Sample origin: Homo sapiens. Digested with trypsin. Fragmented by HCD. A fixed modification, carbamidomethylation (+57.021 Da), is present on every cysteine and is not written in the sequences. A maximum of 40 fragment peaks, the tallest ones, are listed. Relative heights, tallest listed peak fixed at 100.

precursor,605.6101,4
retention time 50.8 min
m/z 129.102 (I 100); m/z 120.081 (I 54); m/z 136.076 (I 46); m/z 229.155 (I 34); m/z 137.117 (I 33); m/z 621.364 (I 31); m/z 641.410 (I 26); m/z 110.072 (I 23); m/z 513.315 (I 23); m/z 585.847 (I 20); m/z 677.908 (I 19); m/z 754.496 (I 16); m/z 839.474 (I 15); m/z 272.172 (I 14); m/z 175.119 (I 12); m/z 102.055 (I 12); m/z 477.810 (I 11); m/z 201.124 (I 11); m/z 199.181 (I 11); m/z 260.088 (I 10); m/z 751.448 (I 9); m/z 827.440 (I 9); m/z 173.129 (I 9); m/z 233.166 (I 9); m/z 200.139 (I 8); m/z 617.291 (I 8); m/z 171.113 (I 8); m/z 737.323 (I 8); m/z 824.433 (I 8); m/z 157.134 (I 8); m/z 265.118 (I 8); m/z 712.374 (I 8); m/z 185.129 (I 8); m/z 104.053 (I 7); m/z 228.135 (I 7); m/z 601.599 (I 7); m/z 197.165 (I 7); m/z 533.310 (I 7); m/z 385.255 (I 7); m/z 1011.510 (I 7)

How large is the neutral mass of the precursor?
Take the m/z, subtract 1.00728, multiply what remains by 4, and you get 2418.411 Da.

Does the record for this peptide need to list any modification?
Negative.

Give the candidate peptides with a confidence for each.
{"KLAKKYDAFLASESLIKQIPR": "99%"}

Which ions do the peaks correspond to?
102.055 (imm E), 120.081 (imm F), 136.076 (imm Y), 157.134 (internal-LA-CO), 173.129 (internal-SL-CO), 175.119 (y1), 185.129 (internal-LA), 200.139 (internal-AK), 201.124 (internal-SL), 272.172 (y2), 385.255 (y3), 477.810 (y8++), 513.315 (y4), 533.310 (b9++), 585.847 (y10++), 621.364 (y11++), 641.410 (y5), 677.908 (y12++), 751.448 (y13++), 754.496 (y6)

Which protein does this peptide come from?
Large ribosomal subunit protein uL1 (RPL10A, P62906), residues 102 to 122.

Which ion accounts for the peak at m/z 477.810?
m/z 477.810: y8++, the last 8 residues (SLIKQIPR), charge 2+.

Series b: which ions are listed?
b9.